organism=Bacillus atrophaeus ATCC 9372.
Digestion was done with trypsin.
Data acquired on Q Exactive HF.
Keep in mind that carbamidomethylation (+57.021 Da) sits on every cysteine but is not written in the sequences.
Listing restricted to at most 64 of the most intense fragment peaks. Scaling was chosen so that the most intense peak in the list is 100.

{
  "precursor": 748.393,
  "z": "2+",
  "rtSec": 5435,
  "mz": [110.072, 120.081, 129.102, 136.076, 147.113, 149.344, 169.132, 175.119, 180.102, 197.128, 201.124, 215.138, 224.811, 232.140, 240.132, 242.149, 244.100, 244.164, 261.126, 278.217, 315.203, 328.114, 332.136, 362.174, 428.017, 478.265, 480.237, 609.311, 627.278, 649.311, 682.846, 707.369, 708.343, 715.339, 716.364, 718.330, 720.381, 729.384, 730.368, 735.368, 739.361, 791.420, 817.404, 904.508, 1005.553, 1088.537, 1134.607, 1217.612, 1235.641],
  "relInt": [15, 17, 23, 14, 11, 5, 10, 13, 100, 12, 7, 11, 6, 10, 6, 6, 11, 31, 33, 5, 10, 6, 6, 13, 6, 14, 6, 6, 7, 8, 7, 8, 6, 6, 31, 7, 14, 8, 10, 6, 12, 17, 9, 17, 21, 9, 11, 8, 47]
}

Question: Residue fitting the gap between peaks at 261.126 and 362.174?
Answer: The gap equals 101.048 and corresponds to threonine (T), which has a residue mass of 101.048.

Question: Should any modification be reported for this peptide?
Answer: Yes; oxidation on M2.

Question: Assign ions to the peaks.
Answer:
y1	147.113
y2	244.164
y3	315.203
y4	478.265
y6	720.381
y7	791.420
y8	904.508
y9	1005.553
y10	1134.607
y11	1235.641
b2	261.126
b3	362.174
y1-H2O	129.102
y12-H2O²⁺	682.846
b2-CH4SO	197.128
immonium Y	136.076

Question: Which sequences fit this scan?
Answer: LM(+15.99)TETLALEYAPK
Estimated probability: 0.90

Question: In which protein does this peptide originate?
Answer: Glucose-1-dehydrogenase (BATR1942_20675, A0ABM5M4J9), residues 167 to 179.